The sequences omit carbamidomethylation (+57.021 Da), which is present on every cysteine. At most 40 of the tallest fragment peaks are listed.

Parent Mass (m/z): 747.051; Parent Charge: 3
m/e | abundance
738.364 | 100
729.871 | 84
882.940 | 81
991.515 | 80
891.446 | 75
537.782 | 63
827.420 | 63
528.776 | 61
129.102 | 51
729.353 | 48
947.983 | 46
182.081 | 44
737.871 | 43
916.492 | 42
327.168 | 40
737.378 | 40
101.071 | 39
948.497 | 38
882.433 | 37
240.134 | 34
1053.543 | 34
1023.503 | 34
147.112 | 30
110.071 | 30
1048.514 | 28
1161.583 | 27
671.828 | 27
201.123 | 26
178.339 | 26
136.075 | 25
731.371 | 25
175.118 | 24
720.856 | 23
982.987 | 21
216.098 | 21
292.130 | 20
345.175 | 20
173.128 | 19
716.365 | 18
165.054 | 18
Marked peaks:
882.940 y15-NH3²⁺
991.515 y17²⁺
891.446 y15²⁺
827.420 y14²⁺
947.983 y16²⁺
916.492 y8
327.168 b4-H2O
101.071 imm Q
882.433 y15-H2O²⁺
240.134 b3-H2O
1053.543 y9
110.071 imm H
201.123 int SI
731.371 y6
175.118 y1
982.987 y17-NH3²⁺
216.098 int SQ
345.175 b4
173.128 int SI-CO
First choice: GSISIQTEEQIHGKSQNQVR (0.90)
Theoretical neutral mass: 2238.1353 Da | Share of listed intensity explained: 47% | Bonds covered: 8 of 19

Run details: Sample source (organism): Homo sapiens. The study assesses protamine isoforms and post-translational modifications in human sperm to find how they differ in infertile men with reduced sperm motility or low sperm count. Sperm from fertile normozoospermic men, infertile asthenozoospermic men and infertile oligoasthenoteratozoospermic men were analysed by top-down and bottom-up LC-MS. These bottom-up runs digest gel-isolated protamine bands with trypsin, chymotrypsin or elastase. Sample details: material: sperm; extract: acid-extracted protamines, gel bands of protamine 1 and 2. Digestion: trypsin. Acquisition instrument: Orbitrap Fusion Lumos.